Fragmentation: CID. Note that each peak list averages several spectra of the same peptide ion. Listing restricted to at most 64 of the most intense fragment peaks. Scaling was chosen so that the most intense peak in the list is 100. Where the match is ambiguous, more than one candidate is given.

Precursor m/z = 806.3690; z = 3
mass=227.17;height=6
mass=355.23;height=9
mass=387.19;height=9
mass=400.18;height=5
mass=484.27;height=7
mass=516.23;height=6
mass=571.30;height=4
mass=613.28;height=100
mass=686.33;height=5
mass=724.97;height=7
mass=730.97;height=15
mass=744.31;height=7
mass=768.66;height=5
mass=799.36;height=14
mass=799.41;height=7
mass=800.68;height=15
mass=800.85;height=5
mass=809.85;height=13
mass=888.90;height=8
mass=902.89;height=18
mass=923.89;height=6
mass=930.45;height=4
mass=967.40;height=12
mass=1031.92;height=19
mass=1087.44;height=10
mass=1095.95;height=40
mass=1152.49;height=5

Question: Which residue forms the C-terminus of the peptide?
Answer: Arginine [R].

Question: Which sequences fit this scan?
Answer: IIQESDIMKEDDSNWPEPDR (very strong)

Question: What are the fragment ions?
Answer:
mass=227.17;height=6 b2
mass=355.23;height=9 b3
mass=387.19;height=9 y3
mass=400.18;height=5 y6++
mass=484.27;height=7 b4
mass=516.23;height=6 y4
mass=571.30;height=4 b5
mass=613.28;height=100 y5
mass=686.33;height=5 b6
mass=724.97;height=7 n/a
mass=730.97;height=15 y18+++
mass=744.31;height=7 y12++
mass=768.66;height=5 y19+++
mass=799.36;height=14 y6
mass=799.41;height=7 b7
mass=800.68;height=15 precursor-NH3+++
mass=800.85;height=5 b14-H2O++
mass=809.85;height=13 b14++
mass=888.90;height=8 n/a
mass=902.89;height=18 b15++
mass=923.89;height=6 y15++
mass=930.45;height=4 b8
mass=967.40;height=12 y16++
mass=1031.92;height=19 y17++
mass=1087.44;height=10 y18-NH3++
mass=1095.95;height=40 y18++
mass=1152.49;height=5 y19++